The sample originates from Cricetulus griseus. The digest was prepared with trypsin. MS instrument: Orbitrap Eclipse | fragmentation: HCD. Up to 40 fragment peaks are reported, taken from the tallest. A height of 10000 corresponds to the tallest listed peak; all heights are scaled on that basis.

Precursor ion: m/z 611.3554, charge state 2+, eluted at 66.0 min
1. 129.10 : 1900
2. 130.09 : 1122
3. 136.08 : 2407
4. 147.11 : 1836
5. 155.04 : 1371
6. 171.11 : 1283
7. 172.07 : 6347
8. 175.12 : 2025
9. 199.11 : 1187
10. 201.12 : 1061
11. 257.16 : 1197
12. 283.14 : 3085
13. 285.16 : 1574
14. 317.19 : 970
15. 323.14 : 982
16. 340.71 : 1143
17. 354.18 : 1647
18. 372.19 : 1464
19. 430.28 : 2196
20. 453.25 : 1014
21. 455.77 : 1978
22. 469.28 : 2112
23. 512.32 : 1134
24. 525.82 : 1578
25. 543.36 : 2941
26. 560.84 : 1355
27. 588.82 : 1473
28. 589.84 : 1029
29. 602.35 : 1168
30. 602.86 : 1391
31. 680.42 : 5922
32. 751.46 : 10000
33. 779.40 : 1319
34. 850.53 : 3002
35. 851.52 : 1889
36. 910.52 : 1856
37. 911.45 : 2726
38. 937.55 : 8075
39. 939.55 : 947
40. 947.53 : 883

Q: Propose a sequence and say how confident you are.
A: GNISVAHLLAAR (0.99)

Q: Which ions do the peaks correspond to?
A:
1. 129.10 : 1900 n/a
2. 130.09 : 1122 n/a
3. 136.08 : 2407 n/a
4. 147.11 : 1836 n/a
5. 155.04 : 1371 b2-NH3
6. 171.11 : 1283 VA internal
7. 172.07 : 6347 b2
8. 175.12 : 2025 y1
9. 199.11 : 1187 n/a
10. 201.12 : 1061 IS internal
11. 257.16 : 1197 a3
12. 283.14 : 3085 n/a
13. 285.16 : 1574 b3
14. 317.19 : 970 y3
15. 323.14 : 982 n/a
16. 340.71 : 1143 y6++
17. 354.18 : 1647 b4-H2O
18. 372.19 : 1464 b4
19. 430.28 : 2196 y4
20. 453.25 : 1014 b5-H2O
21. 455.77 : 1978 n/a
22. 469.28 : 2112 y9++
23. 512.32 : 1134 n/a
24. 525.82 : 1578 y10++
25. 543.36 : 2941 y5
26. 560.84 : 1355 n/a
27. 588.82 : 1473 n/a
28. 589.84 : 1029 n/a
29. 602.35 : 1168 precursor-H2O++
30. 602.86 : 1391 n/a
31. 680.42 : 5922 y6
32. 751.46 : 10000 y7
33. 779.40 : 1319 n/a
34. 850.53 : 3002 y8
35. 851.52 : 1889 n/a
36. 910.52 : 1856 n/a
37. 911.45 : 2726 n/a
38. 937.55 : 8075 y9
39. 939.55 : 947 n/a
40. 947.53 : 883 n/a

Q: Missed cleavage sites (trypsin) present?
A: Count: 0.

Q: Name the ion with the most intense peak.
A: That's y7 at m/z 751.46, in other words the last 7 residues (AHLLAAR), charge 1+.

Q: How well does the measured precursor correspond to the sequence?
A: m/z calculated: 611.3568. Resulting error: -2.2 ppm.

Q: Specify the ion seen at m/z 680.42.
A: m/z 680.42 is labelled y6, which refers to the last 6 residues (HLLAAR), charge 1+.